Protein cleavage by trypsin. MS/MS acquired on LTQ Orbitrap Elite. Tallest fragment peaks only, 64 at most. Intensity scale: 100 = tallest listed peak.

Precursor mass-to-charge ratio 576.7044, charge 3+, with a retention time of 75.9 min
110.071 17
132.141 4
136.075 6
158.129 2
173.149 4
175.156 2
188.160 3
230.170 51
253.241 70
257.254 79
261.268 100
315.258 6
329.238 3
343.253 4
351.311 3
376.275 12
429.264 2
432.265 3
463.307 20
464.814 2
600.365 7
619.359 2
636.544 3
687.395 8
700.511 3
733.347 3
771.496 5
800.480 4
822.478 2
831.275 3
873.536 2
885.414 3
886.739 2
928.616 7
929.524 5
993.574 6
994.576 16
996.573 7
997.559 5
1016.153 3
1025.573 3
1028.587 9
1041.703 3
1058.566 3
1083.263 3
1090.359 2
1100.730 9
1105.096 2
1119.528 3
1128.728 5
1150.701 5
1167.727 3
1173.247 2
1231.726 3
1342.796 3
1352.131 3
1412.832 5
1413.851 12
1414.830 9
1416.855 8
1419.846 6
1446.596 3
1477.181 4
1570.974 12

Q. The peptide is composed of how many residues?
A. A total of 9 residues.

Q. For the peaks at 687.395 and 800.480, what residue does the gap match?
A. It works out to 113.085, which fits leucine or isoleucine (L/I) (residue mass 113.084).

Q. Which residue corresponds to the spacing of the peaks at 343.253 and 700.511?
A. It works out to 357.258, which fits lysine (K) with a TMT 6/10/11-plex tag (residue mass 357.258).

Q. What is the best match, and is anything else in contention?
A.
1) [+229.1629]-LK[+229.1629]VELSHSK[+229.1629]: almost certain

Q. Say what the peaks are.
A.
  110.071 imm. H
  230.170 whole tag
  315.258 a1+
  343.253 b1+
  376.275 y1+
  463.307 y2+
  464.814 b4++
  600.365 y3+
  687.395 y4+
  700.511 b2+
  800.480 y5+
  928.616 b4+
  929.524 y6+
  1028.587 y7+
  1041.703 b5+
  1128.728 b6+